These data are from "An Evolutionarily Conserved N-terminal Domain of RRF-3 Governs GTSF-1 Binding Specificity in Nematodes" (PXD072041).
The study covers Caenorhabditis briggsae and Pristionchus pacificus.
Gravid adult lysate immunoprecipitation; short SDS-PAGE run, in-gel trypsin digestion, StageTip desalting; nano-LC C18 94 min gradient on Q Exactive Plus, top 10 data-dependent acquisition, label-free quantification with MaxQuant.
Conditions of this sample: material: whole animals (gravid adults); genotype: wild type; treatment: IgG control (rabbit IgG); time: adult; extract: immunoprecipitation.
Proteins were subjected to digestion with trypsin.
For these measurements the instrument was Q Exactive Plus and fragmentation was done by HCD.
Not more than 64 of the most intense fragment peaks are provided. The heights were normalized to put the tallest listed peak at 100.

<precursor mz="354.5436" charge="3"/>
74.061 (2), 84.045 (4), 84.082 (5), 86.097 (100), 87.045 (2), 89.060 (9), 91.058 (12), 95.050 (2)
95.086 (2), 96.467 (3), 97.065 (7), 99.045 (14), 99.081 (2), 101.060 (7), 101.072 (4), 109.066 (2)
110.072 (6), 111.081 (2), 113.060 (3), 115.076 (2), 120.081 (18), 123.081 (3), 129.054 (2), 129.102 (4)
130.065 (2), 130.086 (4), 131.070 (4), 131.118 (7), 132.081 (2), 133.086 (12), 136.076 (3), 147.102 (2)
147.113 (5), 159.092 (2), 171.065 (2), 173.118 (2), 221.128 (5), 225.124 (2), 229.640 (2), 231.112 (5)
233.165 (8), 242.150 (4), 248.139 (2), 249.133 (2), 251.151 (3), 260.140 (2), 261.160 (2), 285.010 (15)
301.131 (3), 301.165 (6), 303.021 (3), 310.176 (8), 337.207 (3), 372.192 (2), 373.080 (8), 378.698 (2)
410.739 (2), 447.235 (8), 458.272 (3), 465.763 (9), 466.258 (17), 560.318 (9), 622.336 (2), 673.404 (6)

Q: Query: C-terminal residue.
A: Lysine, symbol K.

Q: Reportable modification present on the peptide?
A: No modifications to list.

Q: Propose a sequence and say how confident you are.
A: IQFLLHYK, 0.99

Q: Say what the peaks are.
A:
m/z 86.097: L/I immonium
m/z 120.081: F immonium
m/z 466.258: y7-NH3++
m/z 560.318: y4+
m/z 447.235: y3+
m/z 310.176: y2+
m/z 233.165: FL-CO internal
m/z 110.072: H immonium
m/z 673.404: y5+
m/z 84.082: K-NH3 immonium
m/z 147.113: y1+
m/z 129.102: y1-H2O+
m/z 242.150: b2+
m/z 130.086: y1-NH3+
m/z 84.045: Q-NH3 immonium
m/z 101.072: Q immonium
m/z 301.131: HY internal
m/z 251.151: LH internal
m/z 136.076: Y immonium
m/z 337.207: y5++
m/z 410.739: y6++
m/z 261.160: FL internal
m/z 74.061: y1++
m/z 225.124: b2-NH3+
m/z 372.192: b3-NH3+

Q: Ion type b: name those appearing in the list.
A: b2.